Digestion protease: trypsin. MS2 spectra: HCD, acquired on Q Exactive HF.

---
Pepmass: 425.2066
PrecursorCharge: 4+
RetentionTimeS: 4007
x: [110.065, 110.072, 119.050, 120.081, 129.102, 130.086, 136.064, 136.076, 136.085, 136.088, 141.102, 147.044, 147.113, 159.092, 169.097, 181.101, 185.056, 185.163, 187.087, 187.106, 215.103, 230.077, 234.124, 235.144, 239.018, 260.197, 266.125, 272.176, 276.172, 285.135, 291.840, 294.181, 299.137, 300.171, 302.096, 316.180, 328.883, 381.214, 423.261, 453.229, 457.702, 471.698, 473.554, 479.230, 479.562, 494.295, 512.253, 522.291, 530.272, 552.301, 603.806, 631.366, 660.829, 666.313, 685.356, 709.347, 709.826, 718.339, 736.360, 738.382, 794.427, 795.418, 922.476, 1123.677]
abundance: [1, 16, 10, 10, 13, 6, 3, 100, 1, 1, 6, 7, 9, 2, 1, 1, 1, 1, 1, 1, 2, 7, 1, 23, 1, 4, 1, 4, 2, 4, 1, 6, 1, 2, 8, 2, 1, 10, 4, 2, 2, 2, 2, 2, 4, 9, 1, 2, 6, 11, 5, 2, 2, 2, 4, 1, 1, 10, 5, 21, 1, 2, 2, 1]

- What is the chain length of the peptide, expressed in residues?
  13 residues in total.

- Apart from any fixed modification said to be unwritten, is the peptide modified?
  No, none.

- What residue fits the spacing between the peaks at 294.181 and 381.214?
  Difference 87.033, in line with serine (S) (residue mass 87.032).

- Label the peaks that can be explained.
  y1 +K = 147.11 | y2 +F = 294.18 | y3 +S = 381.21 | y4 +L = 494.30 | y5 +H = 631.37 | y5^2 = 316.18 | y6 +Y = 794.43 | y7 +Q = 922.48 | y8^2 +H = 530.27 | y9^2 +F = 603.81 | y10^2 +N = 660.83 | y11^2 +D = 718.34 | y11^3 = 479.23 | y12^3 +V = 512.25 | y1-H2O = 129.10 | y1-NH3 = 130.09 | y2-H2O = 276.17 | y7-NH3^2 = 453.23 | y11-NH3^2 = 709.83 | a2 = 235.14 | internal-VD-CO = 187.11 | internal-VD = 215.10 | internal-DN = 230.08 | internal-HQ = 266.13 | internal-FH = 285.14 | imm H = 110.07 | imm F = 120.08 | imm Y = 136.08

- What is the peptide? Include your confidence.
  YVDNFHQYHLSFK
Confidence in the match: firm, 99%
Next best: -

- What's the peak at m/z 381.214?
  m/z 381.214 is identified as y3, representing the last 3 residues (SFK), charge 1+.

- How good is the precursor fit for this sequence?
  The deviation from the calculated m/z of 425.2072 is -1.5 ppm.